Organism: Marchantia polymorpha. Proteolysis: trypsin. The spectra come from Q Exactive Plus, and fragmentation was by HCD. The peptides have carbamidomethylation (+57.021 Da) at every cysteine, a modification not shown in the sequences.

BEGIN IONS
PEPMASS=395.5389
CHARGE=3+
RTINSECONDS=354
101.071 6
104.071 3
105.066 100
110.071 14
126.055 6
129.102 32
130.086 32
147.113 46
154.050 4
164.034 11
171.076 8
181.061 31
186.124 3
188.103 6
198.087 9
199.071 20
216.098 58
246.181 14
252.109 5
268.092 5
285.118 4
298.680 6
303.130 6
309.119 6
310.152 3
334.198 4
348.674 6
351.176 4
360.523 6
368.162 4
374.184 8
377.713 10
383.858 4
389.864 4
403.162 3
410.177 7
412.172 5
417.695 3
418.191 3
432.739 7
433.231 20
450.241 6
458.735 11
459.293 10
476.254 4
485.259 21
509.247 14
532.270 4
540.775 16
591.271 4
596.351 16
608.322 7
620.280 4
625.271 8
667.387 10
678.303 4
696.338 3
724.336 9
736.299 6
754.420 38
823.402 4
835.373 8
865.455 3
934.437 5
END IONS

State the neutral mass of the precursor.
1183.595 Da, found by subtracting 1.00728 from the m/z and multiplying the difference by 3.

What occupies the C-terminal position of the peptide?
Lysine [K].

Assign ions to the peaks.
147.113 = y1; 246.181 = y2; 459.293 = y4; 596.351 = y5; 298.680 = y5(2+); 667.387 = y6; 334.198 = y6(2+); 754.420 = y7; 377.713 = y7(2+); 485.259 = y9(2+); 216.098 = b2; 303.130 = b3; 129.102 = y1-18; 130.086 = y1-17; 865.455 = y8-17; 432.739 = y8-18(2+); 433.231 = y8-17(2+); 476.254 = y9-18(2+); 540.775 = y10-17(2+); 198.087 = b2-18; 199.071 = b2-17; 285.118 = b3-18; 412.172 = b8-17(2+); 188.103 = a2; 389.864 = precursor-17(3+); 252.109 = internal-HN; 351.176 = internal-HNV; 410.177 = internal-SAHN; 101.071 = Q immonium; 110.071 = H immonium

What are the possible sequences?
1. SQSQSAHNVVK - 0.99

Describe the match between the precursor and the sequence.
Since the calculated m/z is 395.5388, the error works out to +0.3 ppm.

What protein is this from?
Probable alanine--tRNA ligase, chloroplastic (AXG93_1864s1150, A0A176WPA5), residues 523 to 533; number of other genes with the same peptide: 1.

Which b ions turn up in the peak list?
b2 and b3.

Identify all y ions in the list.
y1, y2, y4, y5, y6, y7 and y9.